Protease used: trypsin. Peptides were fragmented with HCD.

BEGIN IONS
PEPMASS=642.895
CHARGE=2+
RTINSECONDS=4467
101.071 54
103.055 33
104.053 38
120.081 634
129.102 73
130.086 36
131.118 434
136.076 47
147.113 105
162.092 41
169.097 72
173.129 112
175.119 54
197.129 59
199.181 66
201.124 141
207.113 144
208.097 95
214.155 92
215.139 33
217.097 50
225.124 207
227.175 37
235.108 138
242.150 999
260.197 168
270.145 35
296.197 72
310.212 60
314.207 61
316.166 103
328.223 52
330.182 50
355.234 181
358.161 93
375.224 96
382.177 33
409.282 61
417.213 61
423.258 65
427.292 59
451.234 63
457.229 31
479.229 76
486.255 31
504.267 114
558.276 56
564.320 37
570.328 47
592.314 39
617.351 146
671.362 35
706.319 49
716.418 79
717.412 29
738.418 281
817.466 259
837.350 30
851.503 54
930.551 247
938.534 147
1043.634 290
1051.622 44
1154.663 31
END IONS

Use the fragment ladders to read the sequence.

The precursor, m/z 642.895 with charge state 2+, has neutral mass 1283.775 Da.

y series, reading in from the C-terminus, initial value water plus a proton (19.018):
y1 147.113: +128.095 = K
y2 260.197: +113.084 = L/I
y3 375.224: +115.027 = D
y4 504.267: +129.043 = E
y5 617.351: +113.084 = L/I
y6 716.418: +99.067 = V
y7 817.466: +101.048 = T
y8 930.551: +113.085 = L/I
y9 1043.634: +113.083 = L/I
Remaining mass between the last y ion and MH+: 241.15 = maybe L/I + Q; order not shown

Beginning at a proton (1.007), read the b ions from the N-terminus:
b2 242.150: +241.143 = maybe L/I + Q; order not shown
b3 355.234: +113.084 = L/I

Result: (241.143 Da)LLTVLEDLK, incomplete where a mass is shown. Any L could be I.

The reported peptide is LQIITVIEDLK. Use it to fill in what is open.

241.143: LQ, 241.143 by calculation
Whole peptide: calculated 1283.770 Da, measured 1283.775.

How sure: secure, 99%
Explained peaks:
- y1, 147.113
- y2, 260.197
- y3, 375.224
- y4, 504.267
- y5, 617.351
- y6, 716.418
- y7, 817.466
- y8, 930.551
- y9, 1043.634
- b2, 242.150
- b3, 355.234
- y1-H2O, 129.102
- y1-NH3, 130.086
- y4-H2O, 486.255
- y10-NH3, 1154.663
- b2-NH3, 225.124
- a2, 214.155
- internal TV-CO, 173.129
- internal IT-H2O, 197.129
- internal II-CO, 199.181
- internal TV, 201.124
- internal IT, 215.139
- internal II, 227.175
- internal ITV-H2O, 296.197
- internal IIT-H2O, 310.212
- internal ITV, 314.207
- internal IIT, 328.223
- internal IED, 358.161
- internal IITV, 427.292
- internal VIED, 457.229
- immonium Q, 101.071
Likely co-fragmented peptide: FSISLPAFYLK, charge 2, m/z 643.37; its peaks: b2 235.108, y3 423.258, y4 570.328, y6 738.418, y7 851.503, y8 938.534, y9 1051.622